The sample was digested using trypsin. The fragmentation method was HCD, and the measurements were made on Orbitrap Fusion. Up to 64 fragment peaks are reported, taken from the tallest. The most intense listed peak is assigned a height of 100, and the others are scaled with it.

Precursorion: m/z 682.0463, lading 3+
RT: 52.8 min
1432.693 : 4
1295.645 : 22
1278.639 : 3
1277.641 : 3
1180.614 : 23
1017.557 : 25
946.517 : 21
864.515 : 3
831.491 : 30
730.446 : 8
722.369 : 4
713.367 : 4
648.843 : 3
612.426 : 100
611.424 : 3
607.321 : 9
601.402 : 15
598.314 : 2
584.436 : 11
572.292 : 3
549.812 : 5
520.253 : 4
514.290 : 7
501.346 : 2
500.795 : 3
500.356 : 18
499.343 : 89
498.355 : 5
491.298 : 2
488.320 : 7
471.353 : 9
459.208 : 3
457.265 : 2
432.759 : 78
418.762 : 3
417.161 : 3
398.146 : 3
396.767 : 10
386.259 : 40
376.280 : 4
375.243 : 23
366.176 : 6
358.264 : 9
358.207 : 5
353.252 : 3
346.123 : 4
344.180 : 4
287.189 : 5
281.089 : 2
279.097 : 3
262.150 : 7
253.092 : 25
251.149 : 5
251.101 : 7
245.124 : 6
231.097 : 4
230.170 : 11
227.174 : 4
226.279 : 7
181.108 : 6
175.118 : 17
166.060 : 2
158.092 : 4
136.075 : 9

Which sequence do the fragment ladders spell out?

Precursor record: m/z 682.0463 | charge 3+ | neutral mass 2043.117 Da.

Here is the y series, read from the C-terminus and starting from water plus a proton (19.018):
y1 175.118: +156.100 = R
y2 262.150: +87.032 = S
y4 488.320: +226.170 = a mass that would fit L/I + L/I
y5 601.402: +113.082 = L/I
y6 730.446: +129.044 = E
y7 831.491: +101.045 = T
y8 946.517: +115.026 = D
y9 1017.557: +71.040 = A
y10 1180.614: +163.057 = Y
y11 1295.645: +115.031 = D
y12 1432.693: +137.048 = H
Gap between the last y ion and the whole peptide (MH+): 611.43 = an unassigned stretch

b fragments, read from the N-terminus, starting with one proton (1.007):
b1 287.189: +286.182 = G with the terminal +229.16
b2 386.259: +99.070 = V
b3 499.343: +113.084 = L/I
b4 612.426: +113.083 = L/I
b6 864.515: +252.089 = a gap that could be D + H

Combined: [TMT6plex]-GVLLHDYADTEL<226.170>SR. These steps give only the mass of each gap. I and L are not distinguished.

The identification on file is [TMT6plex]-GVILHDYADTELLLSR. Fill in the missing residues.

The gap of 226.170 is LL, calculated 226.168.
Calculated mass 2043.120 Da; observed 2043.117 Da.

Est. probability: 99%
Annotated peaks: b4 (612.426), b3 (499.343), b6++ (432.759), b2 (386.259), y7 (831.491), internal HD (253.092), y9 (1017.557), y10 (1180.614), b5++ (375.243), y11 (1295.645), y8 (946.517), y1 (175.118), y5 (601.402), cleaved tag (230.170), a4 (584.436), a2 (358.264), b9++ (607.321), imm. Y (136.075), a3 (471.353), y6 (730.446), y4 (488.320), y2 (262.150), internal DY-CO (251.101), b7++ (514.290), internal LHD (366.176), y2-NH3 (245.124), b1 (287.189), internal LH (251.149), b8++ (549.812), y3-NH3 (358.207), internal TEL (344.180), y12 (1432.693), internal IL (227.174), b11-H2O++ (713.367), internal TE (231.097), y1-NH3 (158.092), internal DTE (346.123), b11++ (722.369), b10-H2O++ (648.843), internal DTEL (459.208), b6 (864.515), y11-H2O iso1 (1278.639), internal ADTE (417.161), internal DY (279.097), y11-H2O (1277.641), b9-H2O++ (598.314), internal TELL (457.265)